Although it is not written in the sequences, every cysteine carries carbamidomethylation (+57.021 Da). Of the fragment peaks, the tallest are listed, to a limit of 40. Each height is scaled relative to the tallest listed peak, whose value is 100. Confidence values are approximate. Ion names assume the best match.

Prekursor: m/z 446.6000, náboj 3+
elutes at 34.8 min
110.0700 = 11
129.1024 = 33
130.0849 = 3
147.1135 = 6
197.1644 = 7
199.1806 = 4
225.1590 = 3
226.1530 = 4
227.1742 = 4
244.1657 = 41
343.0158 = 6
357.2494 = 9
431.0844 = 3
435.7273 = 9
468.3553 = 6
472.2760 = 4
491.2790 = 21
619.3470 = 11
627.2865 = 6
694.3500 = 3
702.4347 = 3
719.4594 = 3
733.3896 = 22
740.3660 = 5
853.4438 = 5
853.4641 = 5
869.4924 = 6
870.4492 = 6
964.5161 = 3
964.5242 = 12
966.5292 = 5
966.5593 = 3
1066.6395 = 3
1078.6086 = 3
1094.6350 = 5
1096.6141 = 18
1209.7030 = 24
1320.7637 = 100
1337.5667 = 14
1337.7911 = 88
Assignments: [(147.11, "y1+"), (244.17, "y2+"), (357.25, "y3+"), (472.28, "y4+"), (619.35, "y5+"), (733.39, "y6+"), (870.45, "y7+"), (435.73, "y7++"), (1096.61, "y9+"), (1209.70, "y10+"), (468.36, "b4+"), (719.46, "b6+"), (491.28, "b8++"), (1094.64, "b9+"), (129.10, "y1-H2O+"), (130.08, "y1-NH3+"), (226.15, "y2-H2O+"), (1078.61, "y9-H2O+"), (225.16, "b2-NH3+"), (702.43, "b6-NH3+"), (964.52, "b8-NH3+"), (1066.64, "a9+"), (1337.79, "parent+"), (199.18, "int II-CO"), (227.17, "int II"), (110.07, "immonium H")]
Rank 1: KIIIHNFDIPK
Confidence in the match: secure
Mods: none
Calculated mass: 1336.7867 Da
Precursor mass error: -6.4 ppm
Cleavages seen: 9 of 10
Order taken from the database: none

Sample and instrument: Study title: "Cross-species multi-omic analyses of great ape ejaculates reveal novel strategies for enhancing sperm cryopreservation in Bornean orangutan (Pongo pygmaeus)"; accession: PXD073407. The study's record names Pan troglodytes and Pongo pygmaeus. Experimental condition: material: seminal plasma. Proteolysis was carried out with trypsin. Tandem mass spectra were obtained on Orbitrap Fusion.